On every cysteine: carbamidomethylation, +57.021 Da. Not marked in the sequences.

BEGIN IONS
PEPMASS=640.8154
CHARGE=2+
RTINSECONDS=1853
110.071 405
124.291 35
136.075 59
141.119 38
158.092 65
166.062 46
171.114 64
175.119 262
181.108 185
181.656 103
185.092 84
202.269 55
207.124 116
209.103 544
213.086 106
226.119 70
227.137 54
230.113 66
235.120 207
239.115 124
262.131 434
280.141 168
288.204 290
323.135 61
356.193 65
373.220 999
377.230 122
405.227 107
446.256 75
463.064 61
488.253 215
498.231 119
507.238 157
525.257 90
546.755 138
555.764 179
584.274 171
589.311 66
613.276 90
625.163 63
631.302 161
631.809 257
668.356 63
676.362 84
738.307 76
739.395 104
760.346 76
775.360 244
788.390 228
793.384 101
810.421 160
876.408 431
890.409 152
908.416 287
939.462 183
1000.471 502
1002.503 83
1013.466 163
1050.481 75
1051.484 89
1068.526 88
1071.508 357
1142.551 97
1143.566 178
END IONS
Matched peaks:
y1 +R	175.12
y3 +PT	373.22
y4 +D	488.25
y7 +TAD	775.36
y8 +T	876.41
y9 +H	1013.47
y9++	507.24
y10++ +P	555.76
y11++ +G	584.27
b2 +LG	171.11
b4 +PH	405.23
b8	793.38
b9 +D	908.42
y1-NH3	158.09
y3-NH3	356.19
y9-H2O++	498.23
y10-H2O++	546.76
b6-H2O	589.31
b9-H2O	890.41
a4	377.23
p-H2O++	631.81
internal-DP-CO	185.09
internal-PH-CO	207.12
internal-DP	213.09
internal-PH	235.12
internal-HT	239.12
immonium H	110.07
Sequence: LGPHTTADDPTR
Match confidence: near certain, 99%
Other candidates: none
Molecular formula: C53H85N17O20
Calculated mass: 1279.6157 Da
Taxon: Mycobacterium tuberculosis
Neutral mass: 1279.616 Da
Stretches of unproven order: T6-D8, P10-T11

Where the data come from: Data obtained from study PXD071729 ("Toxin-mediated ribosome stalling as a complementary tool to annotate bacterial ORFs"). The biological material was derived from Mycobacterium tuberculosis H37Rv. Proteins were proteolysed with trypsin. What were the spectra measured on? Orbitrap Eclipse.